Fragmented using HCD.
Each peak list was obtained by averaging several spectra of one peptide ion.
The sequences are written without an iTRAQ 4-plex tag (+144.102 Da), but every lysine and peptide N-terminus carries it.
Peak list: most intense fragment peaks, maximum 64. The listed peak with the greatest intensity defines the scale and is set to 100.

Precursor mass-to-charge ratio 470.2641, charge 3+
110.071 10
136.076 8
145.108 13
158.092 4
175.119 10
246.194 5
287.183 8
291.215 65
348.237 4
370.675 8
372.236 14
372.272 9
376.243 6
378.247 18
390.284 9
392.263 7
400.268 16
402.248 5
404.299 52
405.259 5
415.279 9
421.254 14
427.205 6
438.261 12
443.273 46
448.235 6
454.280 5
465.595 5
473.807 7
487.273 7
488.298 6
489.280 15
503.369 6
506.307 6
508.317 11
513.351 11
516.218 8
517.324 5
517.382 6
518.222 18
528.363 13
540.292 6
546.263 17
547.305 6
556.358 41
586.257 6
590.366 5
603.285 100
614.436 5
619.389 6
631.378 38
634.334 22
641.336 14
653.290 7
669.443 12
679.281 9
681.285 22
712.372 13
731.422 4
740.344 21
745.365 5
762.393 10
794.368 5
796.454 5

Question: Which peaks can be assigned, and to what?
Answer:
ion	m/z
y(1) +R	175.119
y(5)	546.263
y(6) +G	603.285
y(7) +H	740.344
y(7)++	370.675
b(2) +LN	372.236
b(3) +A	443.273
b(4) +L	556.358
b(5) +I	669.443
y(1)-NH3	158.092
y(6)-NH3	586.257
a(3)	415.279
a(4)	528.363
LIHG internal	421.254
imm. H	110.071
cleaved tag	145.108

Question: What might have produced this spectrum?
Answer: LNALIHGGGQER
Estimated confidence: secure

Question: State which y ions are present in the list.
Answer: y1, y5, y6 and y7.

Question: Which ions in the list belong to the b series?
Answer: b2, b3, b4 and b5.

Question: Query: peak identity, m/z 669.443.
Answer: m/z 669.443 = b(5); the first 5 residues (LNALI), charge 1+.

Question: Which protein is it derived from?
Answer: Cysteine desulfurase IscS (IscS, Q8IBI5), residues 371 to 382.